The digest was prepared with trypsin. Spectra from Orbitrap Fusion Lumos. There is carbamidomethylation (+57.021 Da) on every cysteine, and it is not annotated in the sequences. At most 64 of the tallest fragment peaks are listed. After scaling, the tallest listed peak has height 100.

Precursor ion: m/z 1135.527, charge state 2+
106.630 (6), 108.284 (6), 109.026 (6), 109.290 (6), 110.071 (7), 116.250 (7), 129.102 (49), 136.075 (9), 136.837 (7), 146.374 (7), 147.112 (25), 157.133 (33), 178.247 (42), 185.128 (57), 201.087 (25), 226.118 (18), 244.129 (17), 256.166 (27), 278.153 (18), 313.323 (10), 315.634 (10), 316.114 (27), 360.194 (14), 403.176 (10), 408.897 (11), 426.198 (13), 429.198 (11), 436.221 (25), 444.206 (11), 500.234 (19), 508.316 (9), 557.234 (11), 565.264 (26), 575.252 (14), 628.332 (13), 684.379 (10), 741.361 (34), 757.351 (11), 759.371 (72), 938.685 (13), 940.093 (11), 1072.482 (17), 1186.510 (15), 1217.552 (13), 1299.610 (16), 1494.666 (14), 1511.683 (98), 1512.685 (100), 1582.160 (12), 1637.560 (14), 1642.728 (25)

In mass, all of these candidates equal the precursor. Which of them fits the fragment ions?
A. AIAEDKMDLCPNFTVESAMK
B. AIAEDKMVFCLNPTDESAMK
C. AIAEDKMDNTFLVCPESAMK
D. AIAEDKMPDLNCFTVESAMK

D, which is AIAEDKMPDLNCFTVESAMK. In terms of matched b and y ions, the counts are 11 for A, 11 for B, 11 for C and 14 for D.

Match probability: 99%
Fragment ions: y13 13C 1512.685; y13 1511.683; b7 759.371; b2 185.128; y1-18 129.102; b7-18 741.361; a2 157.133; b3 256.166; internal-AED 316.114; y5 565.264; internal-AE 201.087; y14 1642.728; y4 436.221; y1 147.112; b5 500.234; y2 278.153; internal-DK 244.129; y9 1072.482; y11 1299.610; y10 1186.510; y13-17 1494.666; b6 628.332; internal-IAED 429.198; internal-AEDK 444.206